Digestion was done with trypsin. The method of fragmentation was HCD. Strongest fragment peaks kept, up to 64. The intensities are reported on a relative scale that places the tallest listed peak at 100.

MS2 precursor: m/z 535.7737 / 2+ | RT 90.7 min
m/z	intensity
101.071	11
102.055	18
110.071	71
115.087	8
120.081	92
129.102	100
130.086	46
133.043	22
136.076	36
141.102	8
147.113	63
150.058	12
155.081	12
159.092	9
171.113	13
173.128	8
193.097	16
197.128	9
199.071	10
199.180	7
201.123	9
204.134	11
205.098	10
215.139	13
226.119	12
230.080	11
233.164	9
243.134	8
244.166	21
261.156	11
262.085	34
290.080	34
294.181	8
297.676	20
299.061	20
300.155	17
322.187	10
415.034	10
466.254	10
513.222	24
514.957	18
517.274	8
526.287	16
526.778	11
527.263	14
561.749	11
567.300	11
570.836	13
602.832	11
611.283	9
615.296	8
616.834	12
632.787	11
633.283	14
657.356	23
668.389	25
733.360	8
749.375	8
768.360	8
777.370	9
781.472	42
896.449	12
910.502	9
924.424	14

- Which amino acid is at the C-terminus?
  The residue is lysine (K).

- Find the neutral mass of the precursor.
  1069.533 Da. Working: subtract the proton mass 1.00728 from the m/z, then multiply by 2.

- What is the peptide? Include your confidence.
    C(cam)EIARFFK - firm

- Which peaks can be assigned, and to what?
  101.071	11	?
102.055	18	imm. E
110.071	71	?
115.087	8	?
120.081	92	imm. F
129.102	100	y_1-H2O+
130.086	46	y_1-NH3+
133.043	22	a_1+
136.076	36	?
141.102	8	?
147.113	63	y_1+
150.058	12	?
155.081	12	?
159.092	9	?
171.113	13	?
173.128	8	?
193.097	16	?
197.128	9	?
199.071	10	?
199.180	7	?
201.123	9	?
204.134	11	?
205.098	10	?
215.139	13	?
226.119	12	?
230.080	11	?
233.164	9	?
243.134	8	?
244.166	21	?
261.156	11	?
262.085	34	a_2+
290.080	34	b_2+
294.181	8	y_2+
297.676	20	?
299.061	20	?
300.155	17	?
322.187	10	?
415.034	10	?
466.254	10	?
513.222	24	?
514.957	18	?
517.274	8	?
526.287	16	?
526.778	11	?
527.263	14	precursor-NH3++
561.749	11	?
567.300	11	?
570.836	13	?
602.832	11	?
611.283	9	?
615.296	8	?
616.834	12	?
632.787	11	?
633.283	14	?
657.356	23	?
668.389	25	y_5+
733.360	8	?
749.375	8	a_6+
768.360	8	?
777.370	9	b_6+
781.472	42	y_6+
896.449	12	?
910.502	9	?
924.424	14	?